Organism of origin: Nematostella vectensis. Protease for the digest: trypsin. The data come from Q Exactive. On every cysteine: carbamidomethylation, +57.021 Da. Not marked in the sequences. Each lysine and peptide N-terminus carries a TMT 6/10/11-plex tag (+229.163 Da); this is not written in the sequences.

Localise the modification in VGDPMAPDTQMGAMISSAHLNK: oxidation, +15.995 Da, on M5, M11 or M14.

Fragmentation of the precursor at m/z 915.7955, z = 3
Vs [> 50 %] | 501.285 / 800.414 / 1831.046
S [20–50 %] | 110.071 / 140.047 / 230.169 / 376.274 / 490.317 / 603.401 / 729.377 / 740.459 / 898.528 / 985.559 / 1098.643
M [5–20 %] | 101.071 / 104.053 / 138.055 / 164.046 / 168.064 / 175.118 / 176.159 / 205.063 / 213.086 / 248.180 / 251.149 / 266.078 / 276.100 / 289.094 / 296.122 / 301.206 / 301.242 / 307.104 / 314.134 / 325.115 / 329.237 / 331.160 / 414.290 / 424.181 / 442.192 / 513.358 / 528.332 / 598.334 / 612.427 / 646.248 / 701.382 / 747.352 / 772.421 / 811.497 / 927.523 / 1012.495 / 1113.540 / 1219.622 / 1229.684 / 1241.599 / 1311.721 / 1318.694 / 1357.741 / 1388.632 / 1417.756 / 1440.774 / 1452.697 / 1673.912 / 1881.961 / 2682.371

A modification at M11 accounts for y9 at 1229.684, y11 at 1357.741 and b11 at 1388.632, whereas one at M14 does not. M11, not M5, is consistent with b5 at 729.377, b8 at 1012.495 and b10 at 1241.599. The modification is placed on M11, which gives VGDPMAPDTQM[Oxidation]GAMISSAHLNK.

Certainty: firm
Fragment assignments: b3 at 501.285 | b6 at 800.414 | tag ion at 230.169 | y7 at 985.559 | y4 at 740.459 | y2 at 490.317 | y3 at 603.401 | b5 at 729.377 | imm H at 110.071 | y8 at 1098.643 | y1 at 376.274 | y6 at 898.528 | y5 at 811.497 | int(PDTQ) at 442.192 | b8 at 1012.495 | y9 at 1229.684 | b1 at 329.237 | a6 at 772.421 | y11 at 1357.741 | int(PDT) at 314.134 | b11 at 1388.632 | int(DP) at 213.086 | b10 at 1241.599 | int(PDT-H2O) at 296.122 | b9 at 1113.540 | y12-CH4SO at 1440.774 | int(QM[Oxidation]) at 276.100 | a1 at 301.242 | int(M[Oxidation]G) at 205.063 | imm M at 104.053 | imm Q at 101.071 | a5 at 701.382 | y16-CH4SO at 1881.961 | b13-CH4SO at 1452.697 | int(HL) at 251.149 | int(PDTQM[Oxidation]G) at 646.248 | b4 at 598.334